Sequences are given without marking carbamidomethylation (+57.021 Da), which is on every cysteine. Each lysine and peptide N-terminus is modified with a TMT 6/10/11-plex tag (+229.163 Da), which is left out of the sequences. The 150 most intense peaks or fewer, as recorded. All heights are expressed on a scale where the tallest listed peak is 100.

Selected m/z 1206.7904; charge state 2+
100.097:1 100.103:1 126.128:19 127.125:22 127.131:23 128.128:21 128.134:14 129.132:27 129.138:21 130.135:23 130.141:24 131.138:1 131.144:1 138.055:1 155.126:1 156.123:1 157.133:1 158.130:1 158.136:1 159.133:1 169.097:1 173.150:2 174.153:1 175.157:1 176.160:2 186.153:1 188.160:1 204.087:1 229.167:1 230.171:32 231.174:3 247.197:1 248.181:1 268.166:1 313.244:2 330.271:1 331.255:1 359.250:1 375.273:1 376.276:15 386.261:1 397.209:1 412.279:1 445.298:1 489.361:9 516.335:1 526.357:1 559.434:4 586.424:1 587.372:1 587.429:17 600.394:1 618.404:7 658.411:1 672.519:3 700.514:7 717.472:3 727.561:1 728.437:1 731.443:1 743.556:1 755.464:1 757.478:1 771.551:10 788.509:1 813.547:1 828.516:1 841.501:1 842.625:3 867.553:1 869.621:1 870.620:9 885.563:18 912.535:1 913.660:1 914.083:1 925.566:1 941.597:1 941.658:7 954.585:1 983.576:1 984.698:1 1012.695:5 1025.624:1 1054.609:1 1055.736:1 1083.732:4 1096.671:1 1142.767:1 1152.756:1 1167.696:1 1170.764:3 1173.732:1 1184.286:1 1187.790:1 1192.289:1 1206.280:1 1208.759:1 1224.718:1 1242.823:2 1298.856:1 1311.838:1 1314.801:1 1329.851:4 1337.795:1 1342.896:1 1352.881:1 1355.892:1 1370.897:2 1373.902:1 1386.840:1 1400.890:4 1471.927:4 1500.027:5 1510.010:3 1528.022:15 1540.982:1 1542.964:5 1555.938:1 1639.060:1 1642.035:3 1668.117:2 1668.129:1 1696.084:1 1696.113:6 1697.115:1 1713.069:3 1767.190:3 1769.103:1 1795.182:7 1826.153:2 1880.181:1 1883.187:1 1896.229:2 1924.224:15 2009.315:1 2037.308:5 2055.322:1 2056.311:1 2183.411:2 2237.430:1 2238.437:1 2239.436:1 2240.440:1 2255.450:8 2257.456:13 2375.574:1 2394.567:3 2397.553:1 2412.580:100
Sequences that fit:
* KIAVAAASKPAVEIK [0.99]
Mods: only the fixed ones; Calculated mass: 2411.5651 Da; Precursor mass error: +0.5 ppm; Backbone bonds with an ion: 14 of 14; Neutral mass: 2411.566 Da; Residues whose order the peaks leave open: none
Explained peaks:
2412.580 prec
230.171 intact tag
129.132 reporter
130.141 reporter
130.135 reporter
127.131 reporter
127.125 reporter
128.128 reporter
129.138 reporter
126.128 reporter
885.563 y6
587.429 b1
376.276 y1
1924.224 b13
1528.022 b9
128.134 reporter
771.551 b3
489.361 y2
870.620 b4
1795.182 b12
700.514 b2
941.658 b5
618.404 y3
1696.113 b11
2037.308 b14
1500.027 a9
1542.964 y11
1012.695 b6
1083.732 b7
1471.927 y10
559.434 a1
1329.851 y8
1400.890 y9
1713.069 y13
1170.764 b8
231.174 intact tag+i
1767.190 a12
672.519 a2
717.472 y4
1510.010 b9-H2O
1642.035 y12
842.625 a4
1242.823 y7
1826.153 y14
1896.229 a13
1668.117 a11
131.138 reporter
743.556 a3
131.144 reporter
2009.315 a14
1697.115 b11+i
867.553 y6-H2O
397.209 int(PAVE)
600.394 y3-H2O
913.660 a5
788.509 y5
1152.756 b8-H2O
445.298 int(SK)
359.250 y1-NH3
984.698 a6
1055.736 a7
1142.767 a8
587.372 int(AASK)
268.166 int(PAV)
516.335 int(ASK)
169.097 int(PA)
1311.838 y8-H2O
526.357 int(KPA)

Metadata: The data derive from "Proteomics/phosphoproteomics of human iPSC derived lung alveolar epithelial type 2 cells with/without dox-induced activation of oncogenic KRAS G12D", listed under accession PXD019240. In terms of species, the sample is from Homo sapiens. Digestion enzyme: trypsin. Instrument = Q Exactive HF-X. Fragment peaks have been charge-reduced to 1+ wherever their charge could be determined.